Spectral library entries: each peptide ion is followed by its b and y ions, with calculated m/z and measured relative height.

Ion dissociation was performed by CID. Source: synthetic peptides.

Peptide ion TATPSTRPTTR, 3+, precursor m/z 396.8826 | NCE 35
173.0921 17 b(2)
175.1190 1 y(1)
189.1108 1 y(3)^2
237.6372 1 y(4)^2
274.1397 12 b(3)
276.1666 1 y(2)
366.2116 1 y(6)^2
377.2143 14 y(3)
406.7167 1 b(8)^2
409.7276 4 y(7)^2
457.2405 1 b(9)^2
458.2245 97 b(5)
458.2540 97 y(8)^2
474.2671 3 y(4)
507.7644 1 b(10)^2
508.7778 100 y(9)^2
544.2964 5 y(10)^2
630.3682 1 y(5)
715.3734 1 b(7)
731.4158 1 y(6)
1014.5214 1 b(10)

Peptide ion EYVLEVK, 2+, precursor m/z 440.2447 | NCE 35
147.1128 8 y(1)
246.1812 49 y(2)
293.1132 2 b(2)
294.1918 5 y(5)^2
375.2238 100 y(3)
392.1816 1 b(3)
488.3079 63 y(4)
505.2657 1 b(4)
587.3763 15 y(5)
634.3083 2 b(5)
733.3767 1 b(6)
750.4396 1 y(6)

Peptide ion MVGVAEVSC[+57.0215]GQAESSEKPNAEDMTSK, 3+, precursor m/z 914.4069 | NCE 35
288.1376 2 b(3)
335.1925 1 y(3)
355.6549 1 y(6)^2
387.2061 4 b(4)
391.1735 1 y(7)^2
448.1949 1 y(8)^2
458.2432 2 b(5)
466.2330 2 y(4)
496.7213 1 y(9)^2
560.7688 2 y(10)^2
581.2599 1 y(5)
587.2858 4 b(6)
668.8061 3 y(12)^2
686.3542 7 b(7)
710.3026 1 y(6)
712.3221 5 y(13)^2
773.3862 2 b(8)
776.8434 2 y(14)^2
781.3397 1 y(7)
812.3619 6 y(15)^2
875.3928 1 b(17)^2
876.3912 2 y(16)^2
895.3826 1 y(8)
904.9020 8 y(17)^2
923.9191 1 b(18)^2
933.4169 1 b(9)
980.9406 1 b(19)^2
984.9173 21 y(18)^2
990.4383 1 b(10)
992.4354 6 y(9)
1016.4592 1 b(20)^2
1118.4969 1 b(11)
1120.5303 1 y(10)
1142.4888 44 y(21)^2
1178.0074 100 y(22)^2
1189.5341 1 b(12)
1204.0142 1 b(23)^2
1227.5416 5 y(23)^2
1249.5729 1 y(11)
1254.5380 1 b(24)^2
1256.0524 45 y(24)^2
1298.0540 1 b(25)^2
1305.5865 2 y(25)^2
1318.5765 1 b(13)
1336.6050 1 y(12)
1405.6086 1 b(14)
1423.6370 1 y(13)
1492.6406 1 b(15)
1552.6796 1 y(14)
1621.6832 1 b(16)
1623.7167 1 y(15)
1749.7782 1 b(17)
1751.7753 1 y(16)
1808.7968 1 y(17)

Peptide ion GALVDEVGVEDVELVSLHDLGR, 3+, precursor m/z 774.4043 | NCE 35
232.1404 1 y(2)
242.1499 3 b(3)
299.1588 1 y(5)^2
341.2183 4 b(4)
345.2245 1 y(3)
355.7008 1 y(6)^2
399.2169 1 y(7)^2
448.7511 1 y(8)^2
456.2453 2 b(5)
460.2514 1 y(4)
505.2931 1 y(9)^2
569.8144 1 y(10)^2
585.2878 5 b(6)
597.3104 1 y(5)
619.3486 1 y(11)^2
676.8621 4 y(12)^2
684.3563 14 b(7)
710.3944 1 y(6)
741.3777 17 b(8)
741.3834 17 y(13)^2
790.9175 11 y(14)^2
797.4265 2 y(7)
819.4283 91 y(15)^2
840.4462 3 b(9)
868.9625 27 y(16)^2
896.4948 1 y(8)
969.4888 1 b(10)
990.9973 100 y(18)^2
1009.5789 1 y(9)
1045.5363 1 b(20)^2
1084.5157 1 b(11)
1097.0735 2 y(20)^2
1132.5920 1 y(21)^2
1138.6215 1 y(10)
1183.5841 1 b(12)
1237.6899 1 y(11)
1312.6267 1 b(13)
1425.7108 1 b(14)
1481.7594 1 y(13)
1524.7792 1 b(15)
1637.8494 1 y(15)
1736.9177 1 y(16)

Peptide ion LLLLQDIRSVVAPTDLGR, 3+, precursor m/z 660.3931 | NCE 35
227.1754 5 b(2)
230.6293 1 y(4)^2
232.1404 1 y(2)
281.1532 1 y(5)^2
329.6796 32 y(6)^2
340.2595 4 b(3)
345.2245 29 y(3)
365.1981 7 y(7)^2
414.7323 9 y(8)^2
453.3435 3 b(4)
460.2514 5 y(4)
464.2665 1 y(9)^2
483.3108 8 b(8)^2
526.8268 17 b(9)^2
561.2991 7 y(5)
576.3610 35 b(10)^2
581.4021 3 b(5)
585.8331 6 y(11)^2
625.8952 53 b(11)^2
642.3751 12 y(12)^2
696.4291 3 b(6)
699.8886 6 y(13)^2
709.9401 1 b(13)^2
729.3890 49 y(7)
760.4639 1 b(14)^2
763.9179 14 y(14)^2
809.5131 2 b(7)
817.9774 1 b(15)^2
820.4600 14 y(15)^2
828.4574 100 y(8)
874.5195 1 b(16)^2
877.0020 34 y(16)^2
903.0302 1 b(17)^2
927.5258 1 y(9)
933.5440 2 y(17)^2
965.6143 3 b(8)
1014.5579 2 y(10)
1052.6462 4 b(9)
1151.7147 13 b(10)
1170.6589 1 y(11)
1250.7831 4 b(11)
1283.7430 1 y(12)
1321.8202 5 b(12)

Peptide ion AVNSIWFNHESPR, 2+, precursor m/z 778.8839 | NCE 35
272.1717 5 y(2)
285.1557 1 b(3)
359.2037 12 y(3)
370.1777 1 y(6)^2
372.1878 9 b(4)
443.7119 14 y(7)^2
485.2718 5 b(5)
488.2463 10 y(4)
535.2643 1 b(9)^2
536.7516 9 y(8)^2
593.2936 5 y(9)^2
625.3052 16 y(5)
636.8096 7 y(10)^2
643.3016 1 b(11)^2
671.3511 20 b(6)
693.8311 33 y(11)^2
739.3482 26 y(6)
743.3653 4 y(12)^2
818.4196 2 b(7)
886.4166 52 y(7)
932.4625 1 b(8)
1069.5214 7 b(9)
1072.4958 100 y(8)
1185.5800 8 y(9)
1198.5640 14 b(10)
1272.6119 5 y(10)
1285.5961 7 b(11)
1382.6488 2 b(12)
1386.6549 2 y(11)

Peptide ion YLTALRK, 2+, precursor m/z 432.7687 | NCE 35
147.1128 1 y(1)
244.1712 1 y(4)^2
277.1547 22 b(2)
294.6950 9 y(5)^2
303.2139 2 y(2)
351.2371 8 y(6)^2
359.7159 4 b(6)^2
378.2024 5 b(3)
416.2980 8 y(3)
449.2395 1 b(4)
487.3351 14 y(4)
562.3235 1 b(5)
588.3828 100 y(5)
701.4669 4 y(6)
718.4246 6 b(6)